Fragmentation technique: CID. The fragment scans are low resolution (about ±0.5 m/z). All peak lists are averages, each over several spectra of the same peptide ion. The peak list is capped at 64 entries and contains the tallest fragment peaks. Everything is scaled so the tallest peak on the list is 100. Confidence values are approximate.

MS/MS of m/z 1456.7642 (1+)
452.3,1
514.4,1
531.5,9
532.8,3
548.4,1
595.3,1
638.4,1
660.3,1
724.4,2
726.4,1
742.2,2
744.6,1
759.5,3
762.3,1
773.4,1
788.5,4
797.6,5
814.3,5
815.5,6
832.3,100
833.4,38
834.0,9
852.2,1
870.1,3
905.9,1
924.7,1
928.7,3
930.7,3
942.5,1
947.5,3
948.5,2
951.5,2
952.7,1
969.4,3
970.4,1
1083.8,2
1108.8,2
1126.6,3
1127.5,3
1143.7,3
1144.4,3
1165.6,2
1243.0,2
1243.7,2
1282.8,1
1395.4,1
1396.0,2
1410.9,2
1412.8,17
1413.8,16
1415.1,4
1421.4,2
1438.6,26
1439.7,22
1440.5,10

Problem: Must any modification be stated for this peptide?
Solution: No, there is none to report.

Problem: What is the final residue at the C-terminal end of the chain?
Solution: R, arginine.

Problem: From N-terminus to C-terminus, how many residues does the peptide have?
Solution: The peptide has 13 residues.

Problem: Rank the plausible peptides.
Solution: ITVPVDATEEQVR [very high]

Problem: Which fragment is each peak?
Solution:
531.5,y4
832.3,y7
833.4,y7 M+1
1143.7,y10

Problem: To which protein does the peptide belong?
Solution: Leucine--tRNA ligase (leuS, P07813), residues 814 to 826.

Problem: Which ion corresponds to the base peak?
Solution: m/z 832.3 corresponds to y7, i.e. the last 7 residues (ATEEQVR), charge 1+.

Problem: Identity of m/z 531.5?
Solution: m/z 531.5 is labelled y4, which refers to the last 4 residues (EQVR), charge 1+.